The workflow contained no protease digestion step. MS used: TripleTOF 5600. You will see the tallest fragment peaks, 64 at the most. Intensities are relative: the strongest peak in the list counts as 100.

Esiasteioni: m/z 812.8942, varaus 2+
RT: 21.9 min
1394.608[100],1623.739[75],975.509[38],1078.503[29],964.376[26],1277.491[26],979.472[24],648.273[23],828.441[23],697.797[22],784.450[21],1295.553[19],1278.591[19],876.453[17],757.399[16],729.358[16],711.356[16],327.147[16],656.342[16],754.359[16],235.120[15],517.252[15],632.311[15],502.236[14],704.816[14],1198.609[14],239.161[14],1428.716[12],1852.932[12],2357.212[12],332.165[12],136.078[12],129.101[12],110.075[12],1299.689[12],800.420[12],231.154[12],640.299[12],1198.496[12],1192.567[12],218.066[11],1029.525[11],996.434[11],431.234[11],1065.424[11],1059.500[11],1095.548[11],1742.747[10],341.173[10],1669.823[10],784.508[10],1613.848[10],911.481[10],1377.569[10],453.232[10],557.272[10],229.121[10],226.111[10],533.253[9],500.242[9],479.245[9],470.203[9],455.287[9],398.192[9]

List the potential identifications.
VPPHPQTAFCNSDLV
P(correct): 99%

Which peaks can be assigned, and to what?
- 431.234: b4
- 656.342: b6 +PQ
- 757.399: b7 +T
- 828.441: b8 +A
- 975.509: b9 +F
- 1078.503: b10 +C
- 1192.567: b11 +N
- 640.299: b12^2 +S
- 1394.608: b13 +D
- 754.359: b14^2 +L
- 479.245: b9-H2O^2
- 1377.569: b13-NH3
- 632.311: internal PHPQTA

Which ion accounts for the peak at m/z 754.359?
Peak at m/z 754.359, assigned b14^2: the first 14 residues (VPPHPQTAFCNSDL), charge 2+.

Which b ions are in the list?
b4, b6, b7, b8, b9, b10, b11, b12, b13 and b14.

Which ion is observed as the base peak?
m/z 1394.608 corresponds to b13, i.e. the first 13 residues (VPPHPQTAFCNSD), charge 1+.